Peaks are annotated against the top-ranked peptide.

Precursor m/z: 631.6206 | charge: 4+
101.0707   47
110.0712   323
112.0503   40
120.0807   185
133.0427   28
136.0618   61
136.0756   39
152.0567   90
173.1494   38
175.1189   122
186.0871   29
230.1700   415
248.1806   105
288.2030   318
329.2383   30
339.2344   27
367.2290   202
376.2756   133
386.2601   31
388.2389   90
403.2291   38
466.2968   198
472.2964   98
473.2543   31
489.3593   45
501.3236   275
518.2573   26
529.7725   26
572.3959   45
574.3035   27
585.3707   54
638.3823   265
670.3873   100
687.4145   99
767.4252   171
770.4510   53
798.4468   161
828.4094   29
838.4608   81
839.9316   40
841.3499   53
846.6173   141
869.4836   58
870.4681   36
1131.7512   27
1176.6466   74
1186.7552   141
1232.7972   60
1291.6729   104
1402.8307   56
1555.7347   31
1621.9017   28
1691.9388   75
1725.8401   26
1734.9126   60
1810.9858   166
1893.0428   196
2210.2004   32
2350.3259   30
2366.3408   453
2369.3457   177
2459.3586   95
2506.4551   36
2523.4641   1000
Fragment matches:
376.2756 y1
846.6173 y3
1131.7512 y6
1232.7972 y7
329.2383 b1
1176.6466 b6
1291.6729 b7
501.3236 y5-17^2+
2523.4641 precursor
133.0427 immonium C(cam)
230.1700 cleaved tag
Call: [+229.1629]-VK[+229.1629]C[+57.0215]NTDDTIGDLK[+229.1629]K[+229.1629] - fairly confident
Theoretical neutral mass: 2522.4549 Da; Cleavages seen: 6 of 13; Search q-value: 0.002; Protein's organism: Homo sapiens; Order not shown by the fragments: K2-D6, I9-D11, L12-K13

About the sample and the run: Organism of origin: Homo sapiens. Experimental condition: material: esophageal biopsy; multiplexed: Barrett's esophagus, paired adjacent normal and non-Barrett's control biopsies. The protease used was trypsin. MS used: Q Exactive HF-X. Note that fragments of known charge are reported as if singly charged.